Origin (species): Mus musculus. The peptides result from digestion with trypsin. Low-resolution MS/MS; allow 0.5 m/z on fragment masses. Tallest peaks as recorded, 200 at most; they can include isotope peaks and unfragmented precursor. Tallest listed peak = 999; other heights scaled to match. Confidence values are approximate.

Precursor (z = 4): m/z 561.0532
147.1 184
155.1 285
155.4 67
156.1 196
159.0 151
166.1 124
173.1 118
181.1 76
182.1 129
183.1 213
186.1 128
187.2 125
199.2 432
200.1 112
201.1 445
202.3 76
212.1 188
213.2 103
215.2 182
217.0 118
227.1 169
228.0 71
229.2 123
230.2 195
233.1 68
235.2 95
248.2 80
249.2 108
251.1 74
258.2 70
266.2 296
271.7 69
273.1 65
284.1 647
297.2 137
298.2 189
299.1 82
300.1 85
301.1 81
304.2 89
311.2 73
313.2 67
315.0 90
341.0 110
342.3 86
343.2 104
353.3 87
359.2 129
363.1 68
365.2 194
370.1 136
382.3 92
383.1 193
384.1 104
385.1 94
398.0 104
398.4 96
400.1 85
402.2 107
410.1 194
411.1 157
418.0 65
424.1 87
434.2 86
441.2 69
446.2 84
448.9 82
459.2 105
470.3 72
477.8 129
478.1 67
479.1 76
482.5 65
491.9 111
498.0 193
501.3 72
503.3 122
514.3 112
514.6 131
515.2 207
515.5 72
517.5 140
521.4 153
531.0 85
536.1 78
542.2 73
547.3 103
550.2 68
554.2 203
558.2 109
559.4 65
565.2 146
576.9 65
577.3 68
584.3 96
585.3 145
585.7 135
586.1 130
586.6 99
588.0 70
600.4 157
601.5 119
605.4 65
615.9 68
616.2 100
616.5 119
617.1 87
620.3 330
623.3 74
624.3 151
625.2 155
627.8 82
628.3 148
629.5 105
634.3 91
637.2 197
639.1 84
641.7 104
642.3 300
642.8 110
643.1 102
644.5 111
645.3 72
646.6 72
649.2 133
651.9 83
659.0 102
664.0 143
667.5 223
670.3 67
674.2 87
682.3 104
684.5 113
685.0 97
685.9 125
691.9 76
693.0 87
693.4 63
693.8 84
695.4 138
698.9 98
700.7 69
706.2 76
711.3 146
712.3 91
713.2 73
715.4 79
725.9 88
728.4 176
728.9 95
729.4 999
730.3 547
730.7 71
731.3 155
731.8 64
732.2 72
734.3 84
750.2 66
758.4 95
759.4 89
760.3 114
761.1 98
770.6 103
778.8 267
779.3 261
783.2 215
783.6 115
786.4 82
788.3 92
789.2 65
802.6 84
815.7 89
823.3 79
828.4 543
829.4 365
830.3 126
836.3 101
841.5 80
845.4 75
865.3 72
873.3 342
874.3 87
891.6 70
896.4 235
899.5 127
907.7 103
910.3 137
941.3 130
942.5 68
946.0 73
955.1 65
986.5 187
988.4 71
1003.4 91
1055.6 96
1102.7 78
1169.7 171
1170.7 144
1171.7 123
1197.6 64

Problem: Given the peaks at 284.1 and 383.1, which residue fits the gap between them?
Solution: The gap comes to 99.0. The residue that fits is valine (V), residue mass 99.1.

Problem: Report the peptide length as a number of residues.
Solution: Number of residues: 21.

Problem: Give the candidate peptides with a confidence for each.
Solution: QADLSGITGTKDLIVSQMVHK
Reliability: almost certain

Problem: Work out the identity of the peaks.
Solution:
147.1  y1
284.1  y2
383.1  y3
514.3  y4
642.3  y5
729.4  y6
828.4  y7
1169.7  y10
728.4  y13^2
315.0  b3
515.2  b5
786.4  b8
266.2  y2-H2O
624.3  y5-H2O
711.3  y6-H2O
554.2  b6-H2O
365.2  y3-H2O or y6^2
585.3  y10^2 or b12-H2O^2
730.3  y6 isotope
829.4  y7 isotope
1170.7  y10 isotope

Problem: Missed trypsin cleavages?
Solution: Yes; the enzyme missed 1, after K11.

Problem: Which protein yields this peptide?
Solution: Serine protease inhibitor A3C (Serpina3c, P29621), residues 338 to 358.

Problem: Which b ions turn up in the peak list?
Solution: b3, b5 and b8.